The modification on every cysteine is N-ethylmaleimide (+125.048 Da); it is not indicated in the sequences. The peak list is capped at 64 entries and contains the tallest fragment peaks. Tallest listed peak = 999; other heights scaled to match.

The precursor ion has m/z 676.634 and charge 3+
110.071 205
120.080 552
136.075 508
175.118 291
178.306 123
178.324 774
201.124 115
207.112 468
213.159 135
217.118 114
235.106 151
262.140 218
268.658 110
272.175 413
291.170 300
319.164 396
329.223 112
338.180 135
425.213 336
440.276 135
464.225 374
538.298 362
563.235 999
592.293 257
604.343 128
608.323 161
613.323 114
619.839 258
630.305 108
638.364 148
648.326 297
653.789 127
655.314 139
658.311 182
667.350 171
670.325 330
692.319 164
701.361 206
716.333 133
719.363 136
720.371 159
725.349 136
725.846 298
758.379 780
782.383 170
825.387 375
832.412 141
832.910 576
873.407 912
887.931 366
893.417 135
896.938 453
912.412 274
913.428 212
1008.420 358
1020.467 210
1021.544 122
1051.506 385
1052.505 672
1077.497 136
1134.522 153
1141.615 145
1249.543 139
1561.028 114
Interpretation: AHSPAPMSDGGFDGYLSYR (99%)
PTMs: none
Elemental formula: C89H126N24O29S
Calculated mass: 2026.8843 Da
Bonds covered: 13 of 18
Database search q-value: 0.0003
Order not fixed by the main ion series: A1-A5, P6-M7
Peak labels:
110.071,immonium H
120.080,immonium F
136.075,immonium Y
175.118,y1
338.180,y2
425.213,y3
464.225,b5
538.298,y4
692.319,b7
701.361,y5
758.379,y6
873.407,y7
1008.420,b11
1020.467,y8
1077.497,y9
1134.522,y10
1249.543,y11

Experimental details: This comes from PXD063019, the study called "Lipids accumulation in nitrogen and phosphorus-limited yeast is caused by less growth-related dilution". The study's record names Yarrowia lipolytica and Rhodotorula toruloides. Sample conditions: strain: IFO0880; material: cells; method: label-free data-dependent acquisition, Orbitrap Fusion Lumos. The peptides come from proteins digested with trypsin. The method of fragmentation was HCD.